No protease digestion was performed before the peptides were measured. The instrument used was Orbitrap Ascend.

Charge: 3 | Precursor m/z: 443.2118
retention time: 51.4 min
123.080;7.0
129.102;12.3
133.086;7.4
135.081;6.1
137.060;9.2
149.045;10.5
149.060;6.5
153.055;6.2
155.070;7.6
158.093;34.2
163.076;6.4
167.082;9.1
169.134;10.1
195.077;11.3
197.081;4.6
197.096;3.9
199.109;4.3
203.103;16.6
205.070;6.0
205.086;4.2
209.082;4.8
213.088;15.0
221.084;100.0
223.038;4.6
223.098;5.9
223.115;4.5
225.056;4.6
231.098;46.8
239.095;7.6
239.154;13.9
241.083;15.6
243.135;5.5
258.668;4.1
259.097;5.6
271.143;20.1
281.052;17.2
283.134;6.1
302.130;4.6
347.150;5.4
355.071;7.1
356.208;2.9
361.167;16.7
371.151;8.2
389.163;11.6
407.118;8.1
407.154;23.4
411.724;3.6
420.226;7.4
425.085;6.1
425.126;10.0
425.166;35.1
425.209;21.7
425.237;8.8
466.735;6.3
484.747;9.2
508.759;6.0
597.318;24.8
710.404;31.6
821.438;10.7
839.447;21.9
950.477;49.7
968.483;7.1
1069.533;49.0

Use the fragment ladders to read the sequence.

The neutral mass of the precursor (m/z 443.2118, 3+) is 1326.614 Da.

Beginning at water plus a proton (19.018), read the y ions from the C-terminus:
y? 597.318: +578.300 = residues not identified by this step
y? 710.404: +113.086 = L/I
y? 839.447: +129.043 = E
y? 968.483: +129.036 = E
y? 1069.533: +101.050 = T
The whole peptide (MH+) lies 258.09 above the last y ion, matching a gap consistent with E + E

Putting the steps together: <258.09>TEEL<578.300>. This is not a full sequence. Each L may be isoleucine.

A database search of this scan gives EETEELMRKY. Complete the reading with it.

258.09 Da is EE, whose residues add up to 258.085.
578.300 Da is MRKY, whose residues add up to 578.300.
The whole peptide comes to 1326.613 Da, against 1326.614 measured.

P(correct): 99%
Assignments: y4 = 597.318 | y5 = 710.404 | y6 = 839.447 | y6++ = 420.226 | y7 = 968.483 | y7++ = 484.747 | y8 = 1069.533 | b2 = 259.097 | y6-H2O = 821.438 | y7-H2O = 950.477 | b2-H2O = 241.083 | a2 = 231.098